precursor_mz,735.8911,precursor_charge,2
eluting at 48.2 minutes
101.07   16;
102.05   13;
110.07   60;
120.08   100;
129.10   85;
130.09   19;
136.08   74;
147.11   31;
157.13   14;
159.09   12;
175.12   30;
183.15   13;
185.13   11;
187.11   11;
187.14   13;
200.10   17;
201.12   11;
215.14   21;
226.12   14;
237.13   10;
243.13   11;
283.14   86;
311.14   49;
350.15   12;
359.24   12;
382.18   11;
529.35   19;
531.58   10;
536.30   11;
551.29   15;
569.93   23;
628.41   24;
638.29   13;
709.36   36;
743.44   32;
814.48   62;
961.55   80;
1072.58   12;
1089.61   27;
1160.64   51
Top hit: FYAQFADVAVLAR
Reliability: very strong, 99%
Elemental formula: C70H103N17O18 | Mass error: +0.6 ppm | Cleavages seen: 9 of 12 | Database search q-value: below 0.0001 | Measured neutral mass: 1469.768 Da
Explained peaks: immonium Q = 101.07; immonium F = 120.08; immonium Y = 136.08; int LA-28 = 157.13; y1 = 175.12; int LA = 185.13; int AQ = 200.10; a2 = 283.14; b2 = 311.14; y3 = 359.24; b3 = 382.18; y5 = 529.35; y10-18^2 = 536.30; y6 = 628.41; y7 = 743.44; y8 = 814.48; y9 = 961.55; y10-17 = 1072.58; y10 = 1089.61; y11 = 1160.64

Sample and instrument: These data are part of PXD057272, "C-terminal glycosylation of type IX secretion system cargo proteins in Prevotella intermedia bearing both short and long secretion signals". The sample was taken from Prevotella intermedia ATCC 25611 = DSM 20706. The sample: strain: ATCC 25611; medium: brain-heart infusion and tryptic soy broth with hemin, vitamin K and cysteine; time: 24 h growth. The protein sample was treated with trypsin for digestion. Recorded on Orbitrap Fusion Lumos.